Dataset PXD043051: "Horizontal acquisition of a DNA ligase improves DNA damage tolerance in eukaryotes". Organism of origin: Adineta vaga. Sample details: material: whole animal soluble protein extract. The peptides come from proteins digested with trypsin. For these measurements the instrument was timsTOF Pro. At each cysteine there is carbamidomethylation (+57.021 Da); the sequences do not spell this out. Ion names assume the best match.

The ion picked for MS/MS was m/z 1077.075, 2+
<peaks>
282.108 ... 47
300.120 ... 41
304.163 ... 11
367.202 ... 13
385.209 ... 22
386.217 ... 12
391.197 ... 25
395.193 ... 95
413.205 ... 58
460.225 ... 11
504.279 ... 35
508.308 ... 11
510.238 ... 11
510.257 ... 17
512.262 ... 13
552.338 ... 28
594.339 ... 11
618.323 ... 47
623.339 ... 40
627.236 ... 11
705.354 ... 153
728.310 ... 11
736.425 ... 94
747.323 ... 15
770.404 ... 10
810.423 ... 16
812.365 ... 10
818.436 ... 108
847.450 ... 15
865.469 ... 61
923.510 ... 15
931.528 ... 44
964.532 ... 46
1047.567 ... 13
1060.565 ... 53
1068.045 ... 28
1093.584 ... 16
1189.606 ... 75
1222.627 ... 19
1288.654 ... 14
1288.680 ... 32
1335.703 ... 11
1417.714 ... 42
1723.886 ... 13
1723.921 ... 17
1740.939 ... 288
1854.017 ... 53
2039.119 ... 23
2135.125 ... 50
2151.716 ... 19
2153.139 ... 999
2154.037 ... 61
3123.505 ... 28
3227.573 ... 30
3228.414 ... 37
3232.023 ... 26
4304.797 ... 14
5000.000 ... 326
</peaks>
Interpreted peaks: 304.163 y2 +ER; 391.197 y3 +S; 504.279 y4 +I; 618.323 y5 +N; 705.354 y6 +S; 818.436 y7 +L; 931.528 y8 +I; 1060.565 y9 +E; 1189.606 y10 +E; 1288.680 y11 +V; 1417.714 y12 +E; 1740.939 y15 +PLL; 1854.017 y16 +L; 300.120 b3 +DPS; 413.205 b4 +L; 510.257 b5 +P; 623.339 b6 +L; 736.425 b7 +L; 865.469 b8 +E; 964.532 b9 +V; 1093.584 b10 +E; 1222.627 b11 +E; 1335.703 b12 +I; 1723.921 y15-NH3; 282.108 b3-H2O; 395.193 b4-H2O; 847.450 b8-H2O; 385.209 a4; 2153.139 precursor; 552.338 internal-PLLEV
Rank 1: DPSLPLLEVEEILSNISER (almost certain)
Molecular formula: C94H157N23O34; Calculated monoisotopic mass: 2152.1263 Da; Measured neutral mass: 2152.135 Da